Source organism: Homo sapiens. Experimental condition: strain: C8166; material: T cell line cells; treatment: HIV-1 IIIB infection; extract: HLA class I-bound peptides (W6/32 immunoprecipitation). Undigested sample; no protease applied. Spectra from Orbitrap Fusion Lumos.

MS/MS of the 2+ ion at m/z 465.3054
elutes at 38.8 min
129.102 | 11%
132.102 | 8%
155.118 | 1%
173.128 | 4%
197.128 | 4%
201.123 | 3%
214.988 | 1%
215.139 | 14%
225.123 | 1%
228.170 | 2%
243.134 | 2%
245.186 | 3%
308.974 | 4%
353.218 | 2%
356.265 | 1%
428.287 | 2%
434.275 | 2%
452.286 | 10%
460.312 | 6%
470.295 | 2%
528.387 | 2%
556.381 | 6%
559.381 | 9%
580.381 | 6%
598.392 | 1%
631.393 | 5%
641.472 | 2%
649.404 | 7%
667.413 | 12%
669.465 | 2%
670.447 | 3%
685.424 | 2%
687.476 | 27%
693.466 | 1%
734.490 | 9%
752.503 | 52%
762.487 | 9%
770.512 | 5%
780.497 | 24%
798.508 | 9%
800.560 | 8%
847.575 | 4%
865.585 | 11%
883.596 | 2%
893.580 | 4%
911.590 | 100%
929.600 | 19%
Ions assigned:
132.102,y1 +L
245.186,y2 +I
460.312,y4 +KS
559.381,y5 +V
687.476,y6 +K
800.560,y7 +I
243.134,b2 +EI
470.295,b4 +KV
598.392,b5 +K
685.424,b6 +S
798.508,b7 +I
669.465,y6-H2O
670.447,y6-NH3
225.123,b2-H2O
353.218,b3-H2O
452.286,b4-H2O
580.381,b5-H2O
667.413,b6-H2O
780.497,b7-H2O
215.139,a2
770.512,a7
929.600,precursor
356.265,internal KVK
428.287,internal VKSI
Best hit: EIKVKSIL (confidence 99%)
Modifications: none
Calculated monoisotopic mass: 928.5957 Da
Error: +0.6 ppm
Share of listed intensity explained: 42%
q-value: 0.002
Species: Homo sapiens
Neutral mass: 928.596 Da